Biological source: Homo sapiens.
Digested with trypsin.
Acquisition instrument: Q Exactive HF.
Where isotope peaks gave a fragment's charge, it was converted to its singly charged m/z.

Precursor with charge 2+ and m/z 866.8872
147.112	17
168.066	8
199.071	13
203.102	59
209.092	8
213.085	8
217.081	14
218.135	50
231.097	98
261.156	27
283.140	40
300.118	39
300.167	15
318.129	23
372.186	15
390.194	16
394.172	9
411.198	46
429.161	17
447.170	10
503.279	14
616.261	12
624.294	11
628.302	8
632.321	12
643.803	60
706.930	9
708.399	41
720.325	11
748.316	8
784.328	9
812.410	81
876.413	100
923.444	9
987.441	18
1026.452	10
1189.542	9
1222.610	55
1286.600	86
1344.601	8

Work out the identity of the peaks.
147.112 [y(1)]; 199.071 [ES-H2O internal]; 203.102 [a(2)]; 213.085 [b(2)-H2O]; 217.081 [ES internal]; 231.097 [b(2)]; 261.156 [y(2)]; 283.140 [PGQ internal]; 300.118 [b(3)-H2O]; 318.129 [b(3)]; 372.186 [y(3)-H2O]; 390.194 [y(3)]; 411.198 [PGQQ internal]; 429.161 [b(4)-H2O]; 447.170 [b(4)]; 503.279 [y(4)]; 616.261 [PM[Oxidation]ELE internal]; 632.321 [y(5)]; 643.803 [y(11)++]; 812.410 [y(7)-CH4SO]; 876.413 [y(7)]; 987.441 [y(8)-NH3]; 1189.542 [y(10)]; 1222.610 [y(11)-CH4SO]; 1286.600 [y(11)]

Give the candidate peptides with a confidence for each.
TESEPGQQPM[Oxidation]ELENK, confident

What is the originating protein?
FAST kinase domain-containing protein 5, mitochondrial (FASTKD5, Q7L8L6), residues 646 to 660.

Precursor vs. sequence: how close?
Computed m/z 866.8883, giving -1.3 ppm error.

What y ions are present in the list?
y1, y2, y3, y4, y5, y7, y10 and y11.